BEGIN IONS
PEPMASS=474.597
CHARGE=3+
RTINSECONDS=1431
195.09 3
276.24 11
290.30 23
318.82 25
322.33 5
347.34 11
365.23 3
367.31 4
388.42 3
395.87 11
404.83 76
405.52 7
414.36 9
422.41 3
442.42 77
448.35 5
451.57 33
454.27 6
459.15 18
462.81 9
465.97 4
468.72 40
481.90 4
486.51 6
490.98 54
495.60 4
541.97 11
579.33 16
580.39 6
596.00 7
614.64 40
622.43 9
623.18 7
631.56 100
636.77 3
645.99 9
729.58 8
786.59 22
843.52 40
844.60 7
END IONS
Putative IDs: {"[TMTpro]-HHGGDYK[TMTpro]": "99%"}
Modified residues: a TMTpro tag on the N-terminus and a TMTpro tag on K7
Formula: C51[13C]14H98N14[15N]4O17
Calculated mass: 1420.7708 Da
Intensity explained: 69%
Annotation:
m/z 451.57: y1
m/z 614.64: y2
m/z 729.58: y3
m/z 786.59: y4
m/z 843.52: y5
m/z 422.41: y5++
m/z 490.98: y6++
m/z 442.42: b1
m/z 579.33: b2
m/z 290.30: b2++
m/z 347.34: b4++
m/z 404.83: b5++
m/z 486.51: b6++
m/z 481.90: y6-H2O++
m/z 395.87: b5-H2O++
m/z 414.36: a1
m/z 318.82: b3++ or b6-H2O+++
m/z 468.72: parent-H2O+++
m/z 580.39: b2 isotope
m/z 844.60: y5 isotope

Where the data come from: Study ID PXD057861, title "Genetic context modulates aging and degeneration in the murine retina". The sample was obtained from Mus musculus. Digested with trypsin. Tandem mass spectra were obtained on Orbitrap Eclipse by means of CID fragmentation. Fragment masses are of low resolution, good to about 0.5 m/z.